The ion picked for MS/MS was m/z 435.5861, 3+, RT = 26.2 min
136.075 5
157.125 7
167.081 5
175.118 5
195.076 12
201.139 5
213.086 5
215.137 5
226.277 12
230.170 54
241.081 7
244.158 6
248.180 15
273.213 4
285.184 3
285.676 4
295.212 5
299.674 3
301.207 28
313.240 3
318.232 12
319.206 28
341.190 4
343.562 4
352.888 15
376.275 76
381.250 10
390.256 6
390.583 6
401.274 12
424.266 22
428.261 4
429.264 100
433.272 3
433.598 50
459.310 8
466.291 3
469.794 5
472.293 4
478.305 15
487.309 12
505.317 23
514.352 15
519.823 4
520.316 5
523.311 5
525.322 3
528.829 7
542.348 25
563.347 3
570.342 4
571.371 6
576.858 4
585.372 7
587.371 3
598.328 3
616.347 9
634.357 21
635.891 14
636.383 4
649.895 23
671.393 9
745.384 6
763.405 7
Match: (+229.16)-AQIEEEK(+229.16)
Estimated probability: 50%
Other candidates: (+229.16)-AQLEEEK(+229.16) (confidence 50%)
Fragment matches (best match): 230.17 is whole tag | 244.16 is y2-H2O++ | 273.21 is a1 | 301.21 is b1 | 376.28 is y1 | 401.27 is a2 | 429.26 is b2 | 487.31 is y2-H2O | 505.32 is y2 | 514.35 is a3 | 525.32 is b3-NH3 | 542.35 is b3 | 616.35 is y3-H2O | 634.36 is y3 | 671.39 is b4 | 745.38 is y4-H2O | 763.41 is y4

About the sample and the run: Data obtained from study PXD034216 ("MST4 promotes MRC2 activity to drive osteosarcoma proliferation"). Taxonomy: Homo sapiens. Sample conditions: strain: SaOS-2; material: osteosarcoma cells; tmt mix: MST4 overexpression and empty vector control, three replicates each. Digestion enzyme: trypsin. Fragmentation was carried out by HCD, with Orbitrap Fusion as the instrument.